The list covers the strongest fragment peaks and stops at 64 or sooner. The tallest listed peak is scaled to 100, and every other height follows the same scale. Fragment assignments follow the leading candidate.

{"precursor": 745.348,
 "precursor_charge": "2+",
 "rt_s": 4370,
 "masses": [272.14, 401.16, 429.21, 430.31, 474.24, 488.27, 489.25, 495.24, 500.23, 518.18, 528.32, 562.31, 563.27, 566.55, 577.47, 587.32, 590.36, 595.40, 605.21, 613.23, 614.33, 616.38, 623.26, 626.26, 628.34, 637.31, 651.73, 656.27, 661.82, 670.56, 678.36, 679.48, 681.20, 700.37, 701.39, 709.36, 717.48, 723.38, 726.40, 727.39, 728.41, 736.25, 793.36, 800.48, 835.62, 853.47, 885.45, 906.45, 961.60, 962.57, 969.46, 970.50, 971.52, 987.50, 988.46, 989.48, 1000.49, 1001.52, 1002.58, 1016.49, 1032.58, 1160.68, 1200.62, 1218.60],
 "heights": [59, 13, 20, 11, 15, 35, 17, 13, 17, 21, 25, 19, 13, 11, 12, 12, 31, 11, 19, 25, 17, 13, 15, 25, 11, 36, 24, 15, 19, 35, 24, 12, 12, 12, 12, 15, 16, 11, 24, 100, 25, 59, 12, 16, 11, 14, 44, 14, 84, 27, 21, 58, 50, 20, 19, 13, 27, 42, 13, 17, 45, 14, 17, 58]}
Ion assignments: y2 272.14, y4 474.24, y5 637.31, y7 885.45, y8 1032.58, y9 1160.68, b5 605.21, b7 853.47, b8 1016.49, b10 1218.60, b5-H2O 587.32, b10-H2O 1200.62, parent-H2O²⁺ 736.25
Assignment: LSEQFFTYSDPR
Confidence: confident
PTMs: none
Elemental formula: C68H96N16O22
Share of listed intensity explained: 26%
Backbone bonds with an ion: 6 of 11

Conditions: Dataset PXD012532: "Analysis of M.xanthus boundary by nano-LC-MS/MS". This one is from Myxococcus xanthus DK 1622. Conditions of this sample: strain: DK1622; material: colony cells from interaction zone; medium: CTT agar (1.5%); pairing: wild type with wild type (non-boundary); genotype: wild type. Digest: trypsin. Recorded with CID fragmentation (instrument: LTQ Orbitrap Velos). Fragment tolerance: 0.5 m/z.